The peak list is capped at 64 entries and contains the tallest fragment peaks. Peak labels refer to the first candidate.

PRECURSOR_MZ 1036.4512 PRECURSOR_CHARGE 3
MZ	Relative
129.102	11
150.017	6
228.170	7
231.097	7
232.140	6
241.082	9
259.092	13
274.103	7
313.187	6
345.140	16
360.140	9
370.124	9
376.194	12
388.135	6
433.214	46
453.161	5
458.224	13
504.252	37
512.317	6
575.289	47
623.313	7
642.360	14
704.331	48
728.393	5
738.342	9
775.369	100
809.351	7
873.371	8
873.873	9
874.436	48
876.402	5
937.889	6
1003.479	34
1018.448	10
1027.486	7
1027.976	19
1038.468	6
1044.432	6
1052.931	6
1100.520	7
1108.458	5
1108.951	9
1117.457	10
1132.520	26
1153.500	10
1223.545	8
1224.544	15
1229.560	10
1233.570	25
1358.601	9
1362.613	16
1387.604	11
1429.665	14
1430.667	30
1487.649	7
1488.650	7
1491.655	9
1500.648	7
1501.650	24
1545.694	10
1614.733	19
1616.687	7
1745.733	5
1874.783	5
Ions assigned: 232.140 = y2 | 376.194 = y4 | 433.214 = y5 | 504.252 = y6 | 575.289 = y7 | 704.331 = y8 | 775.369 = y9 | 874.436 = y10 | 1003.479 = y11 | 1132.520 = y12 | 1233.570 = y13 | 1362.613 = y14 | 1491.655 = y15 | 228.170 = b2 | 512.317 = b6 | 728.393 = b8 | 1100.520 = b12 | 1229.560 = b13 | 1358.601 = b14 | 1487.649 = b15 | 1616.687 = b16 | 1745.733 = b17 | 873.371 = b17^2 | 1874.783 = b18 | 937.889 = b18^2 | 1052.931 = b20^2 | 1117.457 = b21^2 | 1044.432 = b20-NH3^2 | 1108.458 = b21-H2O^2 | 1108.951 = b21-NH3^2 | 231.097 = int ET | 241.082 = int EE-H2O | 259.092 = int EE | 274.103 = int SEG | 345.140 = int GASE | 360.140 = int EET | 370.124 = int EEE-H2O | 388.135 = int EEE | 873.873 = b17^2 isotope | 1488.650 = b15 isotope
Putative peptide: VKGVGASEGGEEEEEEEETEEVAEAAGGSGR 0.98
Molecular formula: C123H195N35O59
Theoretical neutral mass: 3106.3334 Da
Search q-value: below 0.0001
Precursor neutral mass: 3106.332 Da
Order taken from the database: V1-K2, G3-A6, S7-E8, G9-E12, G28-S29, G30-R31

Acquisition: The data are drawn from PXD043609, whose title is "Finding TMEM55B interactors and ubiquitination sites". Taxon: Homo sapiens. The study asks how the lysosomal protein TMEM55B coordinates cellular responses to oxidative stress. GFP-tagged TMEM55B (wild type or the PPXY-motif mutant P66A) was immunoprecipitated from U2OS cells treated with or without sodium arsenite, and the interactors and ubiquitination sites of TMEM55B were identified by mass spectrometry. The proteins had been digested by trypsin. Instrument: Orbitrap Fusion Lumos; fragmentation: HCD.